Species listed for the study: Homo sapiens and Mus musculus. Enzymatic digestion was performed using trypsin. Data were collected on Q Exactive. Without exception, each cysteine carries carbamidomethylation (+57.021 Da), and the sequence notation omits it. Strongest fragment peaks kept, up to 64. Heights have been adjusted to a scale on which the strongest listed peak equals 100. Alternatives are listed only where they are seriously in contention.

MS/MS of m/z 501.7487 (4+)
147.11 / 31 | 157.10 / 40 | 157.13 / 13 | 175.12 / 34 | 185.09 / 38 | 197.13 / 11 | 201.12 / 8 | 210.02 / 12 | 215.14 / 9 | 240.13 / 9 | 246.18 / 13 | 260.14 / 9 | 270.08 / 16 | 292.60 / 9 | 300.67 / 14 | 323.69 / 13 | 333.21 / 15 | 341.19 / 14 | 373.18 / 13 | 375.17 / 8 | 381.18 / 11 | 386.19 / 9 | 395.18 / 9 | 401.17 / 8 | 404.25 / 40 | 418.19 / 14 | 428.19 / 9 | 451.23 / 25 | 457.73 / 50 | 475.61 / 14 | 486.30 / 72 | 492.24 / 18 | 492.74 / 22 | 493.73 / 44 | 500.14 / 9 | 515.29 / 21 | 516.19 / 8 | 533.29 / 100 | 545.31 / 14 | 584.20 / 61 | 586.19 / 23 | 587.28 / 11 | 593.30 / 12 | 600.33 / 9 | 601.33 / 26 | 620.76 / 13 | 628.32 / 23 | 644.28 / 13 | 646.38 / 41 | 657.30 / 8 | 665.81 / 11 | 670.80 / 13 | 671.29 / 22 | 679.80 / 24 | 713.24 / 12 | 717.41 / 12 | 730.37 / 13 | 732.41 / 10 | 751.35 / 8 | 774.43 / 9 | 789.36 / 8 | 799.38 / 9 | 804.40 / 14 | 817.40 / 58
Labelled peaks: 147.11 y1 +K, 246.18 y2 +V, 333.21 y3 +S, 404.25 y4 +A, 533.29 y5 +E, 646.38 y6 +I, 323.69 y6(2+), 717.41 y7 +A, 774.43 y8 +G, 260.14 b2 +MK, 375.17 b3 +D, 657.30 b6 +QGP, 644.28 b12(2+), 679.80 b13(2+) +A, 515.29 y5-H2O, 670.80 b13-H2O(2+), 671.29 b13-NH3(2+)
Likeliest peptide: MKDQGPDKENSGAIEASVK
Match probability: 99%
Chemical formula: C82H138N24O32S; Precursor mass error: +1.4 ppm; Explained intensity: 30%; Bond coverage: 11 of 18; Organism: Homo sapiens